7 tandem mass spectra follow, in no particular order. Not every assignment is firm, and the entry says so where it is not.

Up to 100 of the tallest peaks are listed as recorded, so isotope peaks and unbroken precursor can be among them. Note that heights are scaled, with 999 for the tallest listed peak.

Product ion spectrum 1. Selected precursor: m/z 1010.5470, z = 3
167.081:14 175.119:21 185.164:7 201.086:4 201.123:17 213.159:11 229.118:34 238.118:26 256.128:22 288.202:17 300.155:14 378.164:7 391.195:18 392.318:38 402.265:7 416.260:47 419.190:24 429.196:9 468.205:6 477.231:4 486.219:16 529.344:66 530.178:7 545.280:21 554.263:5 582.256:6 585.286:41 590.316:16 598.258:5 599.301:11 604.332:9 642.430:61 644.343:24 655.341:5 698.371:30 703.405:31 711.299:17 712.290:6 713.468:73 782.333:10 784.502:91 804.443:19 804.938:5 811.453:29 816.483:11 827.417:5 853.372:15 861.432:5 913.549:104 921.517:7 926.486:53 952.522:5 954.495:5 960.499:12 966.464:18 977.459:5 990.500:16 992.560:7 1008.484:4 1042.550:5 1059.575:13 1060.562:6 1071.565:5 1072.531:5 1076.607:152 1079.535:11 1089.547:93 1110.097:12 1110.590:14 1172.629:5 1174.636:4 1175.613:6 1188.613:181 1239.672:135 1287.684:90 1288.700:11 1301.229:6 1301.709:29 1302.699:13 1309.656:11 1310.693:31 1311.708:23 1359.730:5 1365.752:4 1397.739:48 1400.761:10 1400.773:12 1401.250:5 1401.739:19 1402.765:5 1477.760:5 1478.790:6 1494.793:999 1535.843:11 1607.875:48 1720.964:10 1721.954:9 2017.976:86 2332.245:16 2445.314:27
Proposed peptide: unassigned

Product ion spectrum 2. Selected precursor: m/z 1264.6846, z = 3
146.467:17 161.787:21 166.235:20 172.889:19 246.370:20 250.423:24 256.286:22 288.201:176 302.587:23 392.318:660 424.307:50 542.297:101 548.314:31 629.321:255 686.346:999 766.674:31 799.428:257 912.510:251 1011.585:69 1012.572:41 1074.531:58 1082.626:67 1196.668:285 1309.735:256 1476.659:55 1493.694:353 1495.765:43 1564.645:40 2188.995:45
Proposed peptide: FSIVMNELSGSDNVP[Oxidation]YVVTLLSVINAVILGPEDLR as its M+2 isotope
ID confidence: 85%
Competing matches: FSIVM[Oxidation]NELSGSDNVPYVVTLLSVINAVILGPEDLR as its M+2 isotope, 5%
Calculated mass: 3788.9910 Da; Bond coverage: 10 of 34
Marked peaks, assuming the first: y2 288.201, y5 629.321, y6 686.346, y7 799.428, y8 912.510, y9 1011.585, y10 1082.626, y11 1196.668, y12 1309.735, b14-NH3 1476.659, b14 1493.694

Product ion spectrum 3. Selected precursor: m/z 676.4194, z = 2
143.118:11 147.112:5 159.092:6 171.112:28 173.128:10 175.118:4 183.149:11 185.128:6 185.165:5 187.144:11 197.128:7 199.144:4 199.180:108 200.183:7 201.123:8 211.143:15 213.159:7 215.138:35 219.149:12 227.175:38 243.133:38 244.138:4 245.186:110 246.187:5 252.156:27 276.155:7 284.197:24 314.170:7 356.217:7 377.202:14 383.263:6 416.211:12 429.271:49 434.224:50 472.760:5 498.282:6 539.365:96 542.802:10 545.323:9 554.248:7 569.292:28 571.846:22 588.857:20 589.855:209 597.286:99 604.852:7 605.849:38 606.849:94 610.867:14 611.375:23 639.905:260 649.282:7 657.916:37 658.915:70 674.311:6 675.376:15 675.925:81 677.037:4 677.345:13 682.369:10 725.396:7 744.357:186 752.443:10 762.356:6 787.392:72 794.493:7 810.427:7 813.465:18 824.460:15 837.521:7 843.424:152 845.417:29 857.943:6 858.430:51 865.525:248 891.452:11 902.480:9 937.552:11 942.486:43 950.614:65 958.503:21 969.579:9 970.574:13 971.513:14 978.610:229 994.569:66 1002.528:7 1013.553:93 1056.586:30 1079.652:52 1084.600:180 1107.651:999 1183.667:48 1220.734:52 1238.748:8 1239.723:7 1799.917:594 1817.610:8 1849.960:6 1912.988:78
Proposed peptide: IGLVRPGTALELL
ID confidence: 99%
Competing matches: -
Calculated mass: 1350.8235 Da; Bond coverage: 10 of 12
Marked peaks: a2 143.118, b2 171.112, y2-H2O 227.175, y2 245.186, y2 iso1 246.187, b3 284.197, internal-ALE 314.170, y3-H2O 356.217, b4 383.263, b5 539.365, b11-H2O(2+) 545.323, internal-PGTALE 569.292, b12(2+) 610.867, b8 794.493, y8 813.465, b9 865.525, a10 950.614, y9 969.579, b10 978.610, a11 1079.652, b11 1107.651, b12 1220.734, y12 1238.748

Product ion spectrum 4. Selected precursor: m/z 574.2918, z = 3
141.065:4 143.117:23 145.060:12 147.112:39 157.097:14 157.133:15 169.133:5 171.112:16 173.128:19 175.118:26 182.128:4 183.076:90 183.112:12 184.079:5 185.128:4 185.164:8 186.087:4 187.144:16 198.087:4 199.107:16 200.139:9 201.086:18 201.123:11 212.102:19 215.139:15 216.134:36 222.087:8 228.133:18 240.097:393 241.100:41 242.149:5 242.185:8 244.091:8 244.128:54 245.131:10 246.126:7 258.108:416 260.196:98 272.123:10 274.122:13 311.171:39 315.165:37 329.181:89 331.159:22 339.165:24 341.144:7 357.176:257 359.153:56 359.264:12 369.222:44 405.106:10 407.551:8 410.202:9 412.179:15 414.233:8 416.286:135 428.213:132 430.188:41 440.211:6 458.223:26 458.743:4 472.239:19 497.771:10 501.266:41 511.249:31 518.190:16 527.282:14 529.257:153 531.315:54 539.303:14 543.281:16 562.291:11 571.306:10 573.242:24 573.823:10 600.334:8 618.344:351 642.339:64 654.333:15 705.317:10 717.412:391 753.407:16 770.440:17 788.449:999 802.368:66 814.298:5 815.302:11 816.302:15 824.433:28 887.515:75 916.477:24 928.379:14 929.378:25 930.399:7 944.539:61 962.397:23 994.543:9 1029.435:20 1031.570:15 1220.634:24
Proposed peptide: QDLGSPEGIAVDH[Carbamidomethyl]LGR
ID confidence: 40%
Competing matches: -
Marked peaks: y1 175.118, b2 244.091, a3 329.181, b3-H2O 339.165, b3 357.176, y9(2+) 497.771, y4 539.303, y10(2+) 562.291, y5 654.333, y7 824.433, y9 994.543, y11 1220.634

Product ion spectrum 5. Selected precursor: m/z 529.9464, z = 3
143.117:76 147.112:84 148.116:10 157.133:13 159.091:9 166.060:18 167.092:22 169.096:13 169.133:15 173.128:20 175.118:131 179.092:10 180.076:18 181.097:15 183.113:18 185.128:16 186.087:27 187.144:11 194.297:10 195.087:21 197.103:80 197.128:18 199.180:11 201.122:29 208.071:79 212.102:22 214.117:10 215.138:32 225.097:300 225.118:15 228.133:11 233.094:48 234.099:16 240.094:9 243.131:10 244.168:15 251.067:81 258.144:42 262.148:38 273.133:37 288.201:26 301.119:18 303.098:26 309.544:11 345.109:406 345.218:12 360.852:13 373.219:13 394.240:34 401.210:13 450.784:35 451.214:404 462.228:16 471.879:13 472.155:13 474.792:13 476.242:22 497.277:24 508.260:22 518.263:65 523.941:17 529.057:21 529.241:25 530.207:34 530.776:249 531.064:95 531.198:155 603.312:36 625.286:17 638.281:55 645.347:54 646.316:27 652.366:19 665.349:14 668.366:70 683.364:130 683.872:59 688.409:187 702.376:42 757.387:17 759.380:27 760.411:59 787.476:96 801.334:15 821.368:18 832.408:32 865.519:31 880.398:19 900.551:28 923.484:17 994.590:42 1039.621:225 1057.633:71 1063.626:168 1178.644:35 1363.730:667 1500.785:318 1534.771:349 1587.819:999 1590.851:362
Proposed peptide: SHGQDYLVGNK[Methyl]LSR
ID confidence: 85%
Competing matches: -
Calculated mass: 1586.8165 Da; Bond coverage: 9 of 13
Marked peaks: y1 175.118, a2 197.103, b2 225.097, y2 262.148, y7(2+) 394.240, y8(2+) 450.784, precursor-H2O(3+) 523.941, y11-NH3(2+) 645.347, y6 688.409, y7 787.476, y8 900.551, y9 1063.626, y10 1178.644, y12 1363.730, y13 1500.785, precursor 1587.819

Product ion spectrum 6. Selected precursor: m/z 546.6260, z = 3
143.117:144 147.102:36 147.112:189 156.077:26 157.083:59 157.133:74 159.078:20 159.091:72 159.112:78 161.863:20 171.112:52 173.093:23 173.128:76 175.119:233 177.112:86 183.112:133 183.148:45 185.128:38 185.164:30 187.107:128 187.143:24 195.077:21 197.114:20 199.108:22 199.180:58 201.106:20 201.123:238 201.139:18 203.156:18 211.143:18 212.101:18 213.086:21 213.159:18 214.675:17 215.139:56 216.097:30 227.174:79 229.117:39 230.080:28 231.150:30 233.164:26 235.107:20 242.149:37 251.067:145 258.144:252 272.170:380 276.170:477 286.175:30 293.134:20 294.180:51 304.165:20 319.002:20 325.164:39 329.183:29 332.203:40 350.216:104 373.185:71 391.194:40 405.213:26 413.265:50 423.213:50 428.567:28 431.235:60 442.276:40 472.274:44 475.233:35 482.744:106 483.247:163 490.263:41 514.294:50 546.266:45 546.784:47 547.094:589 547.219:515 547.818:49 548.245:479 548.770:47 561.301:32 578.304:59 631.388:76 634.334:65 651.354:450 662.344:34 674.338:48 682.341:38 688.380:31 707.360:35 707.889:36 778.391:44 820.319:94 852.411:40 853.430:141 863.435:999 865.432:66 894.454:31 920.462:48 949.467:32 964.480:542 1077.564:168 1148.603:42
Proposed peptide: [Carbamidomethyl]-VFSVAITPDHLEPR
ID confidence: 70%
Competing matches: -
Marked peaks: internal-VA-CO 143.117, internal-AI-CO 157.133, internal-SV-CO 159.112, internal-VA 171.112, y1 175.119, internal-AI 185.128, internal-SV 187.107, internal-IT-CO 187.143, internal-TP 199.108, internal-PD 213.086, internal-IT 215.139, internal-FS 235.107, internal-SVA 258.144, y2 272.170, a2 276.170, internal-AIT 286.175, b2 304.165, b3-H2O 373.185, b3 391.194, internal-FSVA 405.213, y7-H2O(2+) 423.213, y8(2+) 482.744, b4 490.263, y4 514.294, b5 561.301, y5-NH3 634.334, y5 651.354, y7 863.435, y8 964.480, y9 1077.564, y10 1148.603

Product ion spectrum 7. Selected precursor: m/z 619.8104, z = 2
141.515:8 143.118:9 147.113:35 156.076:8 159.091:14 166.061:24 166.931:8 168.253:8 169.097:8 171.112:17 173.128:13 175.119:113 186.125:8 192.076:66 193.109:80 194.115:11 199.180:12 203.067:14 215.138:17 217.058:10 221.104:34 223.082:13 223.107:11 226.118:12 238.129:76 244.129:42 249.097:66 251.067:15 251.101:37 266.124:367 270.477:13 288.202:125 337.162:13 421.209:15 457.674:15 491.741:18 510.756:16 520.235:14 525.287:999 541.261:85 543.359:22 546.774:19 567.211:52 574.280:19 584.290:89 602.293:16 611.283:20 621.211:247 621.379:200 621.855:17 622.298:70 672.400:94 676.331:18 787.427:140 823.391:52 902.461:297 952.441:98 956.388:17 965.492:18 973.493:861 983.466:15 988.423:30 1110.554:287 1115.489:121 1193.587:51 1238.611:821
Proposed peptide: AH[Carbamidomethyl]ADDELAALR
ID confidence: 70%
Competing matches: [Carbamidomethyl]-AHADDELAALR, 5%
Marked peaks, assuming the first: y1 175.119, a2 238.129, b2 266.124, y2 288.202, b3 337.162, y5 543.359, b5 567.211, y10(2+) 584.290, y6 672.400, y7 787.427, y8 902.461, y9 973.493, precursor 1238.611

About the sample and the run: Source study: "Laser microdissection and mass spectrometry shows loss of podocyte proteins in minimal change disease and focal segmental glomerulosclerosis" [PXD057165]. Organism(s): Homo sapiens. Digestion was done with trypsin. These spectra were measured on Q Exactive.